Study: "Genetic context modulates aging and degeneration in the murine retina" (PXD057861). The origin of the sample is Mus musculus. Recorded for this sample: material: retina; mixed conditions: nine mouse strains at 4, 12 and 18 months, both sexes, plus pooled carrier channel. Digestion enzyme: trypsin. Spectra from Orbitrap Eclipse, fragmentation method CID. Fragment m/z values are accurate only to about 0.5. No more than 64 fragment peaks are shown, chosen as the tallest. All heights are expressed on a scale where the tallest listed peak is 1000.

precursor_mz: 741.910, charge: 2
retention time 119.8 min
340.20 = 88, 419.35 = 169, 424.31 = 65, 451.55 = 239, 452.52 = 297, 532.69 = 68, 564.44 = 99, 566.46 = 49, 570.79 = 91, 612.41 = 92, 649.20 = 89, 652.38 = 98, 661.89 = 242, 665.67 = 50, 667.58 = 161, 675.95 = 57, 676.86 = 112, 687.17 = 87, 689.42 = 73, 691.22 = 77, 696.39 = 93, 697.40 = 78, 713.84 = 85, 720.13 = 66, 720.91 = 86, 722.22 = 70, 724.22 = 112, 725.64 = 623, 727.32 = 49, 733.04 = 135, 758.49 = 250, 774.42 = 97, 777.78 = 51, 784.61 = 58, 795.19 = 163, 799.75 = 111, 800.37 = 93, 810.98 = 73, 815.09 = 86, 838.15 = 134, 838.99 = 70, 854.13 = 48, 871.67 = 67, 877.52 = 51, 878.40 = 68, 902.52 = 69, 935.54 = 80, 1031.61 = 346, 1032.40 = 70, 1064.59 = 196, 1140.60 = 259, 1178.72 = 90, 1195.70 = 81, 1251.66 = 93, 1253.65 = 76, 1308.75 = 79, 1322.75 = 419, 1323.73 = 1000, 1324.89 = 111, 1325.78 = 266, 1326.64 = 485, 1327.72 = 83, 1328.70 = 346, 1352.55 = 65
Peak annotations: 419.35 y3 | 758.49 y6 | 871.67 y7 | 1031.61 y8 | 612.41 b2 | 725.64 b3 | 935.54 b5 | 1064.59 b6 | 1195.70 b7 | 1308.75 b8 | 424.31 a1 | 733.04 prec-H2O++
Top candidate: (+304.21)-FC(+57.02)IPLEMLR
Probability: 99%
Chemical formula: C61[13C]7H112N14[15N]2O16S2
Monoisotopic mass: 1481.8059 Da
Matched intensity: 23%
From protein: Phosphatidylinositol 4-kinase alpha (Pi4ka, E9Q3L2)
Position in protein: 325-333
Protein's organism: Mus musculus
Measured neutral mass: 1481.805 Da
Specificity: one end was not made by the enzyme